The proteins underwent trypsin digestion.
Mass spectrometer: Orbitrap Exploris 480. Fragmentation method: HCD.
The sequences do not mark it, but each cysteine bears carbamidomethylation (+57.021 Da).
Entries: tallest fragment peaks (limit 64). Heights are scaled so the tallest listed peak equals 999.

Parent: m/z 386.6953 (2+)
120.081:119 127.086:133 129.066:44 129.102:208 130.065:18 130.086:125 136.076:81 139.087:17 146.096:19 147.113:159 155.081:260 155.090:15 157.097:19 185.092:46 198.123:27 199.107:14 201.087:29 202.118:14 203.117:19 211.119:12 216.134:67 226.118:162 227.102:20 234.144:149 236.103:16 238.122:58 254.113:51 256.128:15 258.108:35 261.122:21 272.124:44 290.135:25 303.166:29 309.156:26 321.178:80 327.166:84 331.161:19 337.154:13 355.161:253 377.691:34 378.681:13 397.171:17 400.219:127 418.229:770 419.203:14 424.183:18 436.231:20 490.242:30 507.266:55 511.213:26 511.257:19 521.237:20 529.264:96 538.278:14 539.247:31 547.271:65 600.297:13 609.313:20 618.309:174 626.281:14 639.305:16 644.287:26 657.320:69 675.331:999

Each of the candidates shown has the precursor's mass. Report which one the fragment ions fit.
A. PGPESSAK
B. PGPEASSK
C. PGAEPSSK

Chosen: C (PGAEPSSK).

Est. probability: 99%
Peaks accounted for: 127.086 = a2; 129.066 = int GA; 129.102 = y1-H2O; 130.086 = y1-NH3; 147.113 = y1; 155.081 = b2; 157.097 = int PS-CO; 185.092 = int PS; 198.123 = a3; 199.107 = int EP-CO; 201.087 = int AE; 216.134 = y2-H2O; 226.118 = b3; 227.102 = int EP; 234.144 = y2; 254.113 = int PSS-H2O; 258.108 = int GAE; 272.124 = int PSS; 303.166 = y3-H2O; 321.178 = y3; 327.166 = a4; 337.154 = b4-H2O; 355.161 = b4; 377.691 = precursor-H2O 2+; 400.219 = y4-H2O; 418.229 = y4; 521.237 = b6-H2O; 529.264 = y5-H2O; 539.247 = b6; 547.271 = y5; 600.297 = y6-H2O; 618.309 = y6; 626.281 = b7; 657.320 = y7-H2O; 675.331 = y7